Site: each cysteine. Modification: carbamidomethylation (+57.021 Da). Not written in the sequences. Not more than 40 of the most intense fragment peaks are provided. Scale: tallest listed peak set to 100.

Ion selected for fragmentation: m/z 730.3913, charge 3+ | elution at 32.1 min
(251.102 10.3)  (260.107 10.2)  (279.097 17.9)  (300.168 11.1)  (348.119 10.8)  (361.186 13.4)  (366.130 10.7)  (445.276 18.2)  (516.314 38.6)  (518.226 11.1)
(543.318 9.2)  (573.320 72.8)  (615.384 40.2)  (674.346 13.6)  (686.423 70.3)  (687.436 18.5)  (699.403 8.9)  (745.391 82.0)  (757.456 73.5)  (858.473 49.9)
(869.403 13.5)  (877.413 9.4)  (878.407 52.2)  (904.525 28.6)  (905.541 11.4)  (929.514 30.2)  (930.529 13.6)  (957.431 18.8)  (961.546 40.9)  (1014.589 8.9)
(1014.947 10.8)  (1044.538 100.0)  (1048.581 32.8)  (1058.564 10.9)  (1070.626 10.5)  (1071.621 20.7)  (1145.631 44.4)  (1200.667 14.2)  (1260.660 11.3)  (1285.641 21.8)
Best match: KVLSDMAIADPSGFAAVANIAK
Confidence: firm, 99%
Modifications: none | Error: -1.9 ppm | Cleavages seen: 13 of 21 | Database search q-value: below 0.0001 | Taxon: Myxococcus xanthus | Precursor neutral mass: 2188.152 Da | Residues whose order the peaks leave open: K1-D5, M6-A7, N19-K22
Identified fragments: {"y(4)": 445.276, "y(5)": 516.314, "y(6)": 615.384, "y(7)": 686.423, "y(8)": 757.456, "y(9)": 904.525, "y(10)": 961.546, "y(11)": 1048.581, "y(12)": 1145.631, "y(12)++": 573.320, "y(13)": 1260.660, "b(5)": 543.318, "b(7)": 745.391, "b(8)": 858.473, "b(9)": 929.514, "b(10)": 1044.538, "b(13)": 1285.641}

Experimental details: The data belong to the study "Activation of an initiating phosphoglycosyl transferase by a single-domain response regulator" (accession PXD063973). The material is from Myxococcus xanthus DK 1622. Conditions of this sample: strain: DK1622 background; material: cells. Proteins were cut into peptides with trypsin. The instrument in this experiment was Orbitrap Exploris 480; ions were fragmented by HCD.